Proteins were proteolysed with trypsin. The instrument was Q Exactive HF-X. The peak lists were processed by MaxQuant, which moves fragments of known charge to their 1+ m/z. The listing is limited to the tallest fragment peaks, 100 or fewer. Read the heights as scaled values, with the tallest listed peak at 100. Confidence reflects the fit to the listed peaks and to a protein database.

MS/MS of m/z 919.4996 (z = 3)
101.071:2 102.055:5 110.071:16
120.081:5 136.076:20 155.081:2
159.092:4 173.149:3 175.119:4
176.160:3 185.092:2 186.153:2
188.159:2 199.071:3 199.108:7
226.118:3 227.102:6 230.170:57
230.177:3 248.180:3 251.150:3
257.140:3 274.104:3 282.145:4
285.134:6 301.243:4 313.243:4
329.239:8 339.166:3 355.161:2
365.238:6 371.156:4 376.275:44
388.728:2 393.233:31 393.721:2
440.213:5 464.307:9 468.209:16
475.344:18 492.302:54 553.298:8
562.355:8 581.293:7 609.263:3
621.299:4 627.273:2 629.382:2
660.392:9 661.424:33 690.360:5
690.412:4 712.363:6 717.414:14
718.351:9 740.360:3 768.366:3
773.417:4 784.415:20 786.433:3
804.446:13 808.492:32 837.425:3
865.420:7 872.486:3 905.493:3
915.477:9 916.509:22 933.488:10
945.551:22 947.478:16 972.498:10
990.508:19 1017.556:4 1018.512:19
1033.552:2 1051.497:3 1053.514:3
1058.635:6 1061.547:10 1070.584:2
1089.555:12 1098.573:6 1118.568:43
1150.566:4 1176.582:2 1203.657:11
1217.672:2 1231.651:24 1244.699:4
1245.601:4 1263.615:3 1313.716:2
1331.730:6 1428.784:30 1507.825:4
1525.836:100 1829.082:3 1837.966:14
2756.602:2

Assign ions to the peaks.
m/z 376.275: y1 +K[TMT6plex]
m/z 475.344: y2 +V
m/z 661.424: y3 +W
m/z 808.492: y4 +F
m/z 945.551: y5 +H
m/z 1058.635: y6 +L
m/z 1244.699: y8 +GE
m/z 1331.730: y9 +S
m/z 1428.784: y10 +P
m/z 1525.836: y11 +P
m/z 393.233: b1 +[TMT6plex]-Y
m/z 492.302: b2 +V
m/z 660.392: b4 +PA
m/z 717.414: b5 +G
m/z 804.446: b6 +S
m/z 933.488: b7 +E
m/z 990.508: b8 +G
m/z 1061.547: b9 +A
m/z 1118.568: b10 +G
m/z 1231.651: b11 +L
m/z 1313.716: y9-H2O
m/z 1507.825: y11-H2O
m/z 786.433: b6-H2O
m/z 915.477: b7-H2O
m/z 972.498: b8-H2O
m/z 365.238: a1
m/z 464.307: a2
m/z 905.493: a7
m/z 1033.552: a9
m/z 1203.657: a11
m/z 185.092: internal PS
m/z 226.118: internal PAG
m/z 251.150: internal LH
m/z 257.140: internal HF-CO
m/z 274.104: internal GSE
m/z 282.145: internal PPS
m/z 285.134: internal HF
m/z 339.166: internal PPSG
m/z 371.156: internal PSGE
m/z 468.209: internal PPSGE
m/z 581.293: internal PPSGEL
m/z 621.299: internal PSGELH
m/z 102.055: imm. E
m/z 110.071: imm. H
m/z 120.081: imm. F
m/z 136.076: imm. Y
m/z 159.092: imm. W
m/z 230.170: cleaved tag

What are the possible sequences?
[TMT6plex]-YVPAGSEGAGLPPSGELHFWVK[TMT6plex]
Conf.: high

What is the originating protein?
Synaptotagmin-like protein 1 (SYTL1, Q8IYJ3), residues 408 to 429.

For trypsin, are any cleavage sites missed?
Count: 0.